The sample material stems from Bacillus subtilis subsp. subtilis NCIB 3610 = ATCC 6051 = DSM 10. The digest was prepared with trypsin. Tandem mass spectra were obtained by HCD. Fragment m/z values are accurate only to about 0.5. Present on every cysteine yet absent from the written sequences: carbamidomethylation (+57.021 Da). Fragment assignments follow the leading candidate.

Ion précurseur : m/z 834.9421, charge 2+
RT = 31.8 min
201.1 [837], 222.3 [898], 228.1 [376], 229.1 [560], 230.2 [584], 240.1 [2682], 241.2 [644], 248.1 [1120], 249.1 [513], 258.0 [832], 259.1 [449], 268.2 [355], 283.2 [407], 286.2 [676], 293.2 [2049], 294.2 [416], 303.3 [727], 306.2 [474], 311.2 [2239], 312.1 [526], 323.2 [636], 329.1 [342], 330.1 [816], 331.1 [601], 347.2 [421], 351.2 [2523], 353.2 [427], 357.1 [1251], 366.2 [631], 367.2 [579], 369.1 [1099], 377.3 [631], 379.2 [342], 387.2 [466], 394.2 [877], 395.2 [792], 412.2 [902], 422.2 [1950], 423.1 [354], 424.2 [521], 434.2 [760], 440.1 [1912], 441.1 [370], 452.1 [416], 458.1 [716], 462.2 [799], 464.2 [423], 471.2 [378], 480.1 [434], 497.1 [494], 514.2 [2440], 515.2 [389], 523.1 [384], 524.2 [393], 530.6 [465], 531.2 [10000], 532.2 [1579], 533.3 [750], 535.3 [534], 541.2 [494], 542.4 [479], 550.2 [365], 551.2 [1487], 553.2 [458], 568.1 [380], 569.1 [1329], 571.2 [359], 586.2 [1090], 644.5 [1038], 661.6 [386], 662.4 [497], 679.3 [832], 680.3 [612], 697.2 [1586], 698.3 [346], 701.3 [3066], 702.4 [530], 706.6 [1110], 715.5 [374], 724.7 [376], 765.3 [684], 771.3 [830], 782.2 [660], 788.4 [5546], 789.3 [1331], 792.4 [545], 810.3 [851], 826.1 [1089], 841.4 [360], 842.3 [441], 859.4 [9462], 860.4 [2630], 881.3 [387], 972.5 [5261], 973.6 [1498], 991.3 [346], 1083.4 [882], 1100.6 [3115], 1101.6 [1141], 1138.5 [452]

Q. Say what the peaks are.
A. y3 434.2, y4 531.2, y6 701.3, y7 788.4, y8 859.4, y9 972.5, y10 1100.6, b2 240.1, b3 311.2, b4 440.1, b5 569.1, b6 697.2, b7 810.3, b8 881.3, b11 1138.5, y2-NH3 286.2, y4-NH3 514.2, y8-H2O 841.4, b3-H2O 293.2, b4-H2O 422.2, b5-H2O 551.2, b6-H2O 679.3, b7-H2O 792.4, a3 283.2, a4 412.2, a5 541.2, prec-H2O^2+ 826.1, b4 M+1 441.1, y4-NH3 M+1 515.2, y4 M+1 532.2, b6 M+1 698.3, y6 M+1 702.4, y7 M+1 789.3, y8 M+1 860.4, y9 M+1 973.6, y10 M+1 1101.6

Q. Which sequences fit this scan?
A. [-17.0265]-QKAEEQIASGIPMKR (0.99)

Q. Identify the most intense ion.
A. The peak at m/z 531.2 comes from y4, that is, the last 4 residues (PMKR), charge 1+.

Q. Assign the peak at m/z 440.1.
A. The signal at m/z 440.1 is annotated b4: the first 4 residues (QKAE), charge 1+.

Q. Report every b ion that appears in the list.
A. b2, b3, b4, b5, b6, b7, b8 and b11.

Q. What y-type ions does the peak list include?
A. y3, y4, y6, y7, y8, y9 and y10.